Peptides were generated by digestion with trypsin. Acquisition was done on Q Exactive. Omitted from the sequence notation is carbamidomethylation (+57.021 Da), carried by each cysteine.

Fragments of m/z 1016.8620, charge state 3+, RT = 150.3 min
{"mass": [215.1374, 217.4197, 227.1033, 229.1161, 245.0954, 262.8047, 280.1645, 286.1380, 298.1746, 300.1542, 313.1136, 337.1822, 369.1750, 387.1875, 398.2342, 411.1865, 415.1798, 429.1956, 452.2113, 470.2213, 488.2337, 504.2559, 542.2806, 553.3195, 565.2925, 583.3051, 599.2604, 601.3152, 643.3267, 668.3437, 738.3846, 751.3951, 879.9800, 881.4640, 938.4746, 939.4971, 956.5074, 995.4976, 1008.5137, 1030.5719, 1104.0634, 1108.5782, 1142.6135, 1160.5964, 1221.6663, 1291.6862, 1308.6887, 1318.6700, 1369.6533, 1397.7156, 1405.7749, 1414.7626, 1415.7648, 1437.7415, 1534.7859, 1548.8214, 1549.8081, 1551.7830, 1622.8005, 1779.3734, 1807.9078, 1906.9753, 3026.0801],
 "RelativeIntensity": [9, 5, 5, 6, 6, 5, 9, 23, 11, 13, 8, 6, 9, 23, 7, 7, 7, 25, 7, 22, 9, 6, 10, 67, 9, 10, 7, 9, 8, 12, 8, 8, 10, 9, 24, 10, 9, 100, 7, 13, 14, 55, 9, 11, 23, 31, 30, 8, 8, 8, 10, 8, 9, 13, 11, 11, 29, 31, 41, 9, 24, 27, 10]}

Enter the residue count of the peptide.
31 amino acid residues.

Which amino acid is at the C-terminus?
The residue is arginine (R).

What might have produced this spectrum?
GDITTLEIDAIVNAANESLLGGGGVDGAIHR (confidence 0.99)

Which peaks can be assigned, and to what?
y5	553.3195
y6	668.3437
y9	881.4640
y10	938.4746
y11	995.4976
y12	1108.5782
y13	1221.6663
y14	1308.6887
y15	1437.7415
y16	1551.7830
y17	1622.8005
y19	1807.9078
y20	1906.9753
b3	286.1380
b4	387.1875
b5	488.2337
b6	601.3152
b11	1142.6135
y14-NH3	1291.6862
y16-NH3	1534.7859
b4-H2O	369.1750
b5-H2O	470.2213
b6-H2O	583.3051
internal IT	215.1374
internal DI	229.1161
internal IDA	300.1542
internal EIDA	429.1956

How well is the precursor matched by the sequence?
Theoretical m/z = 1016.8581, thus error = +3.9 ppm.

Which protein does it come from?
MACROD (MEDL_42945, A0A8S3TII8), residues 153 to 183; the same sequence is also encoded elsewhere (other genes: 1).